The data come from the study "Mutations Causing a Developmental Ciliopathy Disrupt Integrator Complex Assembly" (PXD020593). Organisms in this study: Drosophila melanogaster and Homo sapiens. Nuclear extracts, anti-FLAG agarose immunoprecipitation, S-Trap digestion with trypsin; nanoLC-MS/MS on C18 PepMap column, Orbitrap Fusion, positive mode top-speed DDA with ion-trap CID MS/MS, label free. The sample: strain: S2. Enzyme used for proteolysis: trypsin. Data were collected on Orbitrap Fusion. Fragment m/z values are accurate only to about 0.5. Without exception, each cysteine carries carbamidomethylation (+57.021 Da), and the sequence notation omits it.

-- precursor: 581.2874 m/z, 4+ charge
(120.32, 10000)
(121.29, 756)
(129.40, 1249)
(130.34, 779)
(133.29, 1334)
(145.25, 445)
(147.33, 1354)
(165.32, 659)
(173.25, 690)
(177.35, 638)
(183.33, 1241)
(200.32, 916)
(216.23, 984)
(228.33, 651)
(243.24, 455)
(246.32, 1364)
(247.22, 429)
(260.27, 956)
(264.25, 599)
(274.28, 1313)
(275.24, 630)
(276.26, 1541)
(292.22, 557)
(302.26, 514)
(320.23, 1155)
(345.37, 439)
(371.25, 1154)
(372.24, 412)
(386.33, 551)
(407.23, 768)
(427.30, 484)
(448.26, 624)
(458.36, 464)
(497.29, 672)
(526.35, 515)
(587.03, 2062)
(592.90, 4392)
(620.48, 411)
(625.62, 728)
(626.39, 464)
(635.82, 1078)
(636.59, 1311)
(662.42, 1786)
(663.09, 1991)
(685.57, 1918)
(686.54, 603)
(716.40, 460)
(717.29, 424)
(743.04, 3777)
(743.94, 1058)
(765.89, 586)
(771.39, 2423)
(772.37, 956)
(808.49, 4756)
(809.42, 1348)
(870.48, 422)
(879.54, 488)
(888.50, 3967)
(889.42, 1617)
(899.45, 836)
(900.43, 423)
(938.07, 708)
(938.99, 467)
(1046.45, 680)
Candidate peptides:
1. DGFQVCMDVSHFKPSELVVK, confident
PTMs: only the fixed ones; Precursor mass error: +0.9 ppm; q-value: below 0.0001; Protein: Heat shock protein 23 (Hsp23, P02516); Location: 69-88; Protein's organism: Drosophila melanogaster; Neutral mass: 2321.120 Da
Peak labels: 147.33: y1 | 246.32: y2 | 345.37: y3 | 458.36: y4 | 771.39: y7 | 386.33: y7++ | 899.45: y8 | 635.82: y11++ | 685.57: y12++ | 743.04: y13++ | 808.49: y14++ | 888.50: y15++ | 938.07: y16++ | 320.23: b3 | 448.26: b4 | 274.28: b5++ | 228.33: y2-H2O | 302.26: b3-H2O | 145.25: a2 | 292.22: a3 | 120.32: imm(F) | 772.37: y7 isotope | 900.43: y8 isotope